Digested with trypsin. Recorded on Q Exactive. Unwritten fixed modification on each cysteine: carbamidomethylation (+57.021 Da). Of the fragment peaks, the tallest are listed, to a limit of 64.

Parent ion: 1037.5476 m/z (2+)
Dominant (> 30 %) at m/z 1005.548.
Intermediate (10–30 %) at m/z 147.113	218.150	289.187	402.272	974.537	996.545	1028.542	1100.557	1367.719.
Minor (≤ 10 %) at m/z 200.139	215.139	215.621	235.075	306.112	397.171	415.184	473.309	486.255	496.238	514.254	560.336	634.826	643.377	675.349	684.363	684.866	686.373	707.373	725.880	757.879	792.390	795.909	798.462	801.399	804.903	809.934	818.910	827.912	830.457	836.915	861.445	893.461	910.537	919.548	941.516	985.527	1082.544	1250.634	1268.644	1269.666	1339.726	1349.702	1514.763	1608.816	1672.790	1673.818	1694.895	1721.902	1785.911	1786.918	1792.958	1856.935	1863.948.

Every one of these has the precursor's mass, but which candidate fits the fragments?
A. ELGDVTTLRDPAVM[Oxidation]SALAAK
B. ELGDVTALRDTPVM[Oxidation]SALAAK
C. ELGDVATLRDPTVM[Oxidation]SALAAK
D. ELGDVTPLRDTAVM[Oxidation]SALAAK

ELGDVTTLRDPAVM[Oxidation]SALAAK (A).

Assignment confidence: 0.99
Ion assignments: {"147.11": "y(1)", "218.15": "y(2)", "289.19": "y(3)", "402.27": "y(4)", "473.31": "y(5)", "560.34": "y(6)", "707.37": "y(7)", "974.54": "y(10)", "830.46": "y(16) 2+", "415.18": "b(4)", "514.25": "b(5)", "985.53": "b(9)", "1100.56": "b(10)", "1268.64": "b(12)", "634.83": "b(12) 2+", "1367.72": "b(13)", "684.36": "b(13) 2+", "1514.76": "b(14)", "757.88": "b(14) 2+", "801.40": "b(15) 2+", "1672.79": "b(16)", "836.92": "b(16) 2+", "1785.91": "b(17)", "893.46": "b(17) 2+", "1856.94": "b(18)", "200.14": "y(2)-H2O", "643.38": "y(7)-CH4SO", "910.54": "y(10)-CH4SO", "798.46": "y(16)-CH4SO 2+", "397.17": "b(4)-H2O", "496.24": "b(5)-H2O", "1082.54": "b(10)-H2O", "1250.63": "b(12)-H2O", "1349.70": "b(13)-H2O", "675.35": "b(13)-H2O 2+", "792.39": "b(15)-H2O 2+", "1608.82": "b(16)-CH4SO", "827.91": "b(16)-H2O 2+", "1721.90": "b(17)-CH4SO", "215.14": "a(2)", "486.26": "a(5)", "1339.73": "a(13)", "1005.55": "prec-CH4SO 2+", "1028.54": "prec-H2O 2+", "235.08": "M[Oxidation]S internal", "306.11": "M[Oxidation]SA internal", "684.87": "b(13) 2+ 13C", "1786.92": "b(17) 13C"}